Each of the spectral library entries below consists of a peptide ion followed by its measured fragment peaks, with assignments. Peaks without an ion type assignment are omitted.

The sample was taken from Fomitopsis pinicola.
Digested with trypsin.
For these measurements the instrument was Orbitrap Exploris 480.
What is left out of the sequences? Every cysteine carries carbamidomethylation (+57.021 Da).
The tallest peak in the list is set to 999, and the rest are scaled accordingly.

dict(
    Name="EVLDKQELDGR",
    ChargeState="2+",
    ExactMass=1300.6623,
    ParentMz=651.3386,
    mz=[175.119, 201.124, 211.109, 229.119, 232.140, 244.129, 423.227, 460.252, 472.227, 480.739, 537.284, 571.277, 589.292, 642.334, 700.331, 717.359, 842.425, 845.452, 960.479, 1073.561],
    I=[183, 958, 156, 626, 999, 195, 249, 140, 102, 188, 242, 104, 404, 357, 162, 660, 124, 386, 636, 476],
    label=["y1", "a2", "b2-18", "b2", "y2", "internal DK", "y7^2", "y4", "y8-17^2", "y8^2", "y9^2", "y5-18", "y5", "precursor-18^2", "y6-17", "y6", "b7", "y7", "y8", "y9"]
)
Confidence: confident, 99%

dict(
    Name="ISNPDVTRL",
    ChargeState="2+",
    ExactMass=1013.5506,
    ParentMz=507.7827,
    mz=[132.101, 173.129, 183.114, 201.124, 288.204, 350.705, 389.252, 488.319, 603.339, 700.401, 814.441, 901.463],
    I=[100, 242, 87, 242, 123, 490, 164, 266, 133, 999, 348, 519],
    label=["y1", "a2", "b2-18", "b2", "y2", "y6^2", "y3", "y4", "y5", "y6", "y7", "y8"]
)
Confidence: confident, 99%